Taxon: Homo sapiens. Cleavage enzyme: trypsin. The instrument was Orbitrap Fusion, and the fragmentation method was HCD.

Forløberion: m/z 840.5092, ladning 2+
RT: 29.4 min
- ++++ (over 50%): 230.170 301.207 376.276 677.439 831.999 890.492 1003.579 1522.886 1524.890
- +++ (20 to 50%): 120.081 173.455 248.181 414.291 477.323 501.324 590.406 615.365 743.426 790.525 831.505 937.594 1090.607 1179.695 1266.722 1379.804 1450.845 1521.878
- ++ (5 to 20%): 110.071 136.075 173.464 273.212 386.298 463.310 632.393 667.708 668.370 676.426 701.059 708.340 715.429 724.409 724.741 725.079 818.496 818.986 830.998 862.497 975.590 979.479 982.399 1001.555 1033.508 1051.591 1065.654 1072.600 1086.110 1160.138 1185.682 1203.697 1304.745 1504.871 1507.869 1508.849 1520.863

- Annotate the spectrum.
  [(376.28, "y(1) +K(tmt)"), (477.32, "y(2) +T"), (590.41, "y(3) +L"), (677.44, "y(4) +S"), (790.53, "y(5) +I"), (937.59, "y(6) +F"), (1065.65, "y(7) +Q"), (1179.70, "y(8) +N"), (1266.72, "y(9) +S"), (1379.80, "y(10) +L"), (301.21, "b(1) +(tmt)-A"), (414.29, "b(2) +L"), (501.32, "b(3) +S"), (615.37, "b(4) +N"), (743.43, "b(5) +Q"), (890.49, "b(6) +F"), (1003.58, "b(7) +I"), (1090.61, "b(8) +S"), (1203.70, "b(9) +L"), (1304.75, "b(10) +T"), (1072.60, "b(8)-H2O"), (1185.68, "b(9)-H2O"), (273.21, "a(1)"), (386.30, "a(2)"), (715.43, "a(5)"), (862.50, "a(6)"), (831.51, "p-H2O²⁺"), (832.00, "p-NH3²⁺"), (120.08, "imm F"), (230.17, "tag ion")]

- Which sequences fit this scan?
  {"(tmt)-ALSNQFISLTK(tmt)": "99%"}

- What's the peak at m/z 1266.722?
  The ion y(9) accounts for m/z 1266.722: the last 9 residues (SNQFISLTK), charge 1+.

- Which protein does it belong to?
  Testis-expressed protein 26 (TEX26, Q8N6G2), residues 138 to 148.